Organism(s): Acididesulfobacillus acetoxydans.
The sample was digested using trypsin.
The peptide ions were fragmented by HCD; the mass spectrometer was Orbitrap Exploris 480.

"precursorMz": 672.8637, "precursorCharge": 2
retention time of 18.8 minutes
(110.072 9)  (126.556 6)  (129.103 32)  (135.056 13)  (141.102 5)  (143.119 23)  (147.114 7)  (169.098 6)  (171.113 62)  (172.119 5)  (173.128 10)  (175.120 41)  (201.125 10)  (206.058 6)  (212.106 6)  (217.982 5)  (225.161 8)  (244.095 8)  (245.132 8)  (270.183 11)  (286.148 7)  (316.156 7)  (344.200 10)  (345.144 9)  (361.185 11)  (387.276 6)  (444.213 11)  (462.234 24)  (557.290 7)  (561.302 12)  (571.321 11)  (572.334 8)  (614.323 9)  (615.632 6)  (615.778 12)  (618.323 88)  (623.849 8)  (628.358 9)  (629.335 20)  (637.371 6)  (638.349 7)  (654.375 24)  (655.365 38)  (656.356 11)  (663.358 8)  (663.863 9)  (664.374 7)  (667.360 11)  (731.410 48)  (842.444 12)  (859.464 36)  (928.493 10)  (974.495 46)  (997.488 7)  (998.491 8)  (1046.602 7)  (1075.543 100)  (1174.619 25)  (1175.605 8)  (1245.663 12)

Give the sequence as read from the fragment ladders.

Precursor record: m/z 672.8637 | charge 2+ | neutral mass 1343.713 Da.

y series | from C-terminus | start H2O + H+ (19.018):
y1 175.120: +156.102 = R
y(n) 361.185: +186.065 = possibly W, or A + D, or E + G
y(n) 462.234: +101.049 = T
y(n) 561.302: +99.068 = V
y(n) 618.323: +57.021 = G
y(n) 731.410: +113.087 = L/I
y(n) 859.464: +128.054 = Q
y(n) 974.495: +115.031 = D
y(n) 1075.543: +101.048 = T
y(n) 1174.619: +99.076 = V
y(n) 1245.663: +71.044 = A
Interval from the last y ion to the full peptide (MH+): 99.06 = V

The b-ion series, read from the N-terminus, with a start of 1.007 (one proton):
b2 171.113: +170.106 = possibly A + V, or G + L/I
b3 270.183: +99.070 = V
b(n) 614.323: +344.140 = residues left unassigned

From these steps alone: VAVTDQLGVT(186.065 Da)R. L = Leu or Ile.

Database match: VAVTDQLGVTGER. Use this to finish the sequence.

186.065: GE, 186.064 by calculation
Its calculated mass is 1343.704 Da, and the precursor gives 1343.713.

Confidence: very high
Assigned peaks:
1075.54  y10
618.32  y6
171.11  b2
731.41  y7
974.50  y9
175.12  y1
859.46  y8
1174.62  y11
462.23  y4
143.12  a2
1245.66  y12
561.30  y5
842.44  y8-NH3
444.21  int(VTDQ)
270.18  b3
361.19  y3
173.13  int(VT-CO)
201.13  int(VT)
663.86  precursor-H2O(2+)
345.14  int(TDQ)
614.32  b6
244.10  int(DQ)